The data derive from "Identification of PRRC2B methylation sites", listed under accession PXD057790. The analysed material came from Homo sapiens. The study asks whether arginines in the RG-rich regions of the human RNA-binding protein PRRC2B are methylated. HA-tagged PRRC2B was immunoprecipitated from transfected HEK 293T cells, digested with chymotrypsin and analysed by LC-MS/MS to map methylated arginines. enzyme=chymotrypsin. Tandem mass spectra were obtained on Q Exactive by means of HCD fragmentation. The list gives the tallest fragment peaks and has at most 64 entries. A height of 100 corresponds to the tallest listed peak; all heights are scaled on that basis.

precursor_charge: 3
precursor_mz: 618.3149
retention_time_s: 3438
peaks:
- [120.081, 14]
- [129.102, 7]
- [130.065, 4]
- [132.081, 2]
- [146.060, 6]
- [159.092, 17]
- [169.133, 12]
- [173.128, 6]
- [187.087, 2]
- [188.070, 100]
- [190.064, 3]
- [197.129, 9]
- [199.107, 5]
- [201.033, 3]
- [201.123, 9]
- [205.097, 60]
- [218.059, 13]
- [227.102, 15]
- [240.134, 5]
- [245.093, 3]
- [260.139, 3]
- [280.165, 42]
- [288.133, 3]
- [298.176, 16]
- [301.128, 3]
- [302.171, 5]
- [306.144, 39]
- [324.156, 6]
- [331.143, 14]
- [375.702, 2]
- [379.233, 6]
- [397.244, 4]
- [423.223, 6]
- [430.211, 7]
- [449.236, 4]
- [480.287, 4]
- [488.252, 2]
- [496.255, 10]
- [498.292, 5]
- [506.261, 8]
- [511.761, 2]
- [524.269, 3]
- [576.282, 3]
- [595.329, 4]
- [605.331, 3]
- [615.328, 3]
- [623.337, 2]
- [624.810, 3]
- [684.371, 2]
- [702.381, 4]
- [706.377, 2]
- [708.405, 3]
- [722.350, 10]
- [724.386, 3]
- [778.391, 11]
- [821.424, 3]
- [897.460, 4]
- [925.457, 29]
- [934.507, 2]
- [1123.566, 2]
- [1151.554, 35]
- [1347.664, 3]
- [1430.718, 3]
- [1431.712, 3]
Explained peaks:
ion	m/z
y(1)+ +W	205.10
y(2)+ +T	306.14
y(4)+ +TV	506.26
y(5)+ +V	605.33
y(6)+ +P	702.38
b(2)+ +GC[+57.0215]	218.06
b(3)+ +L	331.14
b(4)+ +V	430.21
b(6)+ +KG	615.33
b(7)+ +Y	778.39
b(8)+ +F	925.46
b(9)++ +P	511.76
b(10)+ +E	1151.55
b(10)++	576.28
b(11)++ +P	624.81
b(12)+ +V	1347.66
y(1)-H2O+	187.09
y(2)-H2O+	288.13
y(4)-H2O+	488.25
y(6)-H2O+	684.37
b(13)-H2O+	1430.72
a(2)+	190.06
a(8)+	897.46
a(10)+	1123.57
internal-PV-CO	169.13
internal-VT-CO	173.13
internal-PV	197.13
internal-PE-CO	199.11
internal-VT	201.12
internal-PE	227.10
internal-PVT-H2O	280.17
internal-PVT	298.18
internal-TVT	302.17
internal-PEP	324.16
internal-PVTV	397.24
internal-PEPV	423.22
internal-KGYF	496.26
internal-PVTVT	498.29
internal-PEPVT	524.27
internal-PEPVTV	623.34
F immonium	120.08
W immonium	159.09
b(13)-H2O+ 13C	1431.71
Peptide: GC[+57.0215]LVKGYFPEPVTVTW
Match probability: 99%
Next best: nothing close
Explained intensity: 71%
Precursor neutral mass: 1851.923 Da
Order taken from the database: G1-C2, K5-G6, T13-V14